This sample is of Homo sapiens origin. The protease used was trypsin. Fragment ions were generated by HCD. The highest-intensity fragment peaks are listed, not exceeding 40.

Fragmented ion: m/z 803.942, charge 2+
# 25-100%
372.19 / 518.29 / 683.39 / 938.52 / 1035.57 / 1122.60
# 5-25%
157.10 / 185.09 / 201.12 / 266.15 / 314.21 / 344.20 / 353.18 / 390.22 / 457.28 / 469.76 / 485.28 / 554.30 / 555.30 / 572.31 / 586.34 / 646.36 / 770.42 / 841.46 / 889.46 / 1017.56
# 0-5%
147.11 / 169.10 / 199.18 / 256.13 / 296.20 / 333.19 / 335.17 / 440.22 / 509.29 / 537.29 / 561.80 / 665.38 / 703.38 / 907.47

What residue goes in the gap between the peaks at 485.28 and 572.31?
Taking the difference yields 87.03, in agreement with serine (S), residue mass 87.03.

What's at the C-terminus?
K, that is, lysine.

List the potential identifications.
(pyro)-QFLISPPASPPVGWK (0.99)

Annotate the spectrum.
147.11 is y1+, 157.10 is VG internal, 169.10 is PA internal, 185.09 is SP internal, 201.12 is IS internal, 256.13 is PAS internal, 266.15 is PPA internal, 296.20 is LIS-H2O internal, 314.21 is LIS internal, 333.19 is y2+, 344.20 is a3+, 353.18 is SPPA internal, 372.19 is b3+, 390.22 is y3+, 457.28 is a4+, 469.76 is y9++, 485.28 is b4+, 509.29 is y10-H2O++, 518.29 is y10++, 537.29 is PPVGW internal, 554.30 is b5-H2O+, 561.80 is y11++, 572.31 is b5+, 586.34 is y5+, 683.39 is y6+, 770.42 is y7+, 841.46 is y8+, 938.52 is y9+, 1017.56 is y10-H2O+, 1035.57 is y10+, 1122.60 is y11+

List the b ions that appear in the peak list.
b3, b4 and b5.

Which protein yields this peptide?
Calcipressin-1 (RCAN1, P53805), residues 159 to 173 (other genes whose proteins hold it: 1).

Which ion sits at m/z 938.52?
The signal at m/z 938.52 is annotated y9+: the last 9 residues (PASPPVGWK), charge 1+.